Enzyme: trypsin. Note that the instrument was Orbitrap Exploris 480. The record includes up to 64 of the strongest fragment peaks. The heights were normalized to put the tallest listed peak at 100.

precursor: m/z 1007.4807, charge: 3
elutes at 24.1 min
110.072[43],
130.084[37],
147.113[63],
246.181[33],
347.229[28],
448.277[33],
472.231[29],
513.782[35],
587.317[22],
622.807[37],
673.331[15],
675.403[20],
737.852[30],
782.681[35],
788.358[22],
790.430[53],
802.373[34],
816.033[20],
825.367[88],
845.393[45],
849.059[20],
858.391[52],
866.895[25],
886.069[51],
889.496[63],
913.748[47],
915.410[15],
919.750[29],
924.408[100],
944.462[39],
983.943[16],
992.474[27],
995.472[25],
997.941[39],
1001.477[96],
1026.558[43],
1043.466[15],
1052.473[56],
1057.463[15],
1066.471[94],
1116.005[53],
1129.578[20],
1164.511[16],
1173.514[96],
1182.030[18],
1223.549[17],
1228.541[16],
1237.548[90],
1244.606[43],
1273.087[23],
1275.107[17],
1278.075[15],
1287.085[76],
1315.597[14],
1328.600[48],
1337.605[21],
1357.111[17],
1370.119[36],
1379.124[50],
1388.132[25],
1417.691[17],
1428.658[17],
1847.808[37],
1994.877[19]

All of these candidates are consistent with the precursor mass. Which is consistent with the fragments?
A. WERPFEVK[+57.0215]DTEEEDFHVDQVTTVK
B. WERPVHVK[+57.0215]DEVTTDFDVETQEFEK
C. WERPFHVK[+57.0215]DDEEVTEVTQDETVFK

It is A, WERPFEVK[+57.0215]DTEEEDFHVDQVTTVK. Matched ions (b and y): 33 for A, 4 for B and 4 for C.

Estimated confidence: fairly confident
Annotated peaks:
- immonium H, 110.07
- y1-NH3, 130.08
- y1, 147.11
- y2, 246.18
- y3, 347.23
- y4, 448.28
- b3, 472.23
- y9++, 513.78
- y10++, 587.32
- b9++, 622.81
- b10++, 673.33
- y6, 675.40
- b11++, 737.85
- y7, 790.43
- b12++, 802.37
- b6, 845.39
- b13++, 866.90
- y8, 889.50
- b14-H2O++, 915.41
- b14++, 924.41
- b7, 944.46
- b15++, 997.94
- prec-H2O+++, 1001.48
- y9, 1026.56
- b16-H2O++, 1057.46
- b16++, 1066.47
- b17++, 1116.01
- b8, 1129.58
- b18-H2O++, 1164.51
- b18++, 1173.51
- b19-H2O++, 1228.54
- b19++, 1237.55
- b9, 1244.61
- y21++, 1275.11
- b20-H2O++, 1278.08
- b20++, 1287.09
- b21-H2O++, 1328.60
- b21++, 1337.61
- b22-H2O++, 1379.12
- b22++, 1388.13
- y12, 1417.69
- b23-H2O++, 1428.66
- b14, 1847.81
- b15, 1994.88